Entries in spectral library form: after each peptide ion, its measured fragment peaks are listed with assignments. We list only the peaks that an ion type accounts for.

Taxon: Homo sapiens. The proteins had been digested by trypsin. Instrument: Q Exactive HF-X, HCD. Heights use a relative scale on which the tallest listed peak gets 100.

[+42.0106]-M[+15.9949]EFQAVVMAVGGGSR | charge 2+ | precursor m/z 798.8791
120.081 65 imm. F
175.118 17 y1
190.053 98 b1
255.096 14 b2-CH4SO
276.133 13 internal FQ
319.095 78 b2
376.190 16 y4
387.164 14 internal EFQ-H2O
405.177 24 internal EFQ
433.215 53 y5
438.167 19 a3
466.159 26 b3
532.279 22 y6
594.222 20 b4
603.319 34 y7
665.259 80 b5
734.361 61 y8
833.428 100 y9
932.495 59 y10
1003.536 70 y11
1131.593 37 y12
Reliability: 0.99

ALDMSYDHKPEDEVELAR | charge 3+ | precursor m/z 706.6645
157.133 100 a2
175.119 12 y1
185.128 38 b2
219.080 8 internal MS
229.117 9 internal LD
253.093 6 internal DH
266.161 16 internal HK
300.155 48 b3
355.196 5 internal KPE
359.240 6 y3
381.187 4 internal DHK
488.283 8 y4
503.187 5 internal SYDH
529.261 10 y9^2
544.250 5 internal YDHK
587.352 8 y5
593.311 8 y10^2
606.949 7 y15^3
607.285 9 y15^3 isotope
645.293 11 y16^3
661.839 26 y11^2
682.985 8 y17^3
716.395 13 y6
719.352 8 y12^2
800.883 9 y13^2
831.420 10 y7
835.391 5 y14-H2O^2
844.398 35 y14^2
909.918 22 y15^2
958.431 7 y16-H2O^2
960.456 5 y8
967.434 56 y16^2
1057.516 83 y9
1185.611 10 y10
Reliability: 0.99

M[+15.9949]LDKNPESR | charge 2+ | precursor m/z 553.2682
84.045 11 imm. E-H2O
84.081 100 imm. K-NH3
86.097 15 imm. L/I
101.108 16 imm. K
102.056 10 imm. E
112.088 14 imm. R-NH3
175.119 42 y1
233.130 19 a2
262.150 14 y2
488.244 22 y4
521.265 24 precursor-CH4SO^2
544.265 24 precursor-H2O^2
602.289 16 y5
845.408 13 y7
Reliability: 0.99